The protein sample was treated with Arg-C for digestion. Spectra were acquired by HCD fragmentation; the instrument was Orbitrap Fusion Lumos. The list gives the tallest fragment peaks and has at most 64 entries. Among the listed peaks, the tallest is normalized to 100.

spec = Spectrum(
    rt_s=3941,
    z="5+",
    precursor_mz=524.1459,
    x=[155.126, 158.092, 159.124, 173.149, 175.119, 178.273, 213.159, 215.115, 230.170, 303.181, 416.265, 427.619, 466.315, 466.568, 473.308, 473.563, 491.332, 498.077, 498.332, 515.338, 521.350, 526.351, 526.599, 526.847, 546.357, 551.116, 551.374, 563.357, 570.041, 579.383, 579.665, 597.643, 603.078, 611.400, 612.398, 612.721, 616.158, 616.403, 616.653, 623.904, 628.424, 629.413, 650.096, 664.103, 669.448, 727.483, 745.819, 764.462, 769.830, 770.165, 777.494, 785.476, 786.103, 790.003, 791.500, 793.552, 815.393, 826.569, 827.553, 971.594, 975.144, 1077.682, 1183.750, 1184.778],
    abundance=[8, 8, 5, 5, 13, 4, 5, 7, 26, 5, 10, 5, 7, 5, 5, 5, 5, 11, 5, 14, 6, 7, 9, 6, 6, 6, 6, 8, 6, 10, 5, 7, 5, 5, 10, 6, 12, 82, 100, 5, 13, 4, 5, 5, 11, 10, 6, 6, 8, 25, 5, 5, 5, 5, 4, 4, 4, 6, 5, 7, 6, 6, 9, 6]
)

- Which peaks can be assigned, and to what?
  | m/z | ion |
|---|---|
| 230.170 | whole tag |
| 515.338 | y5 |
| 628.424 | y6 |
| 175.119 | y1 |
| 669.448 | y11(2+) |
| 727.483 | y7 |
| 612.398 | y10-NH3(2+) |
| 416.265 | y4 |
| 158.092 | y1-NH3 |
| 215.115 | y2-NH3 |
| 826.569 | y8 |
| 1184.778 | b14-NH3(2+) |
| 303.181 | y3 |
| 611.400 | y6-NH3 |
| 777.494 | y15(3+) |

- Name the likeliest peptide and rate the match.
  (tmt)-GK(tmt)FMK(tmt)PGK(tmt)VVLVLAGR, confident

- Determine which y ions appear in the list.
  y1, y3, y4, y5, y6, y7, y8, y11 and y15.

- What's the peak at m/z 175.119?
  m/z 175.119 is y1: the last residue (R), charge 1+.

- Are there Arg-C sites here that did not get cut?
  Count: 0.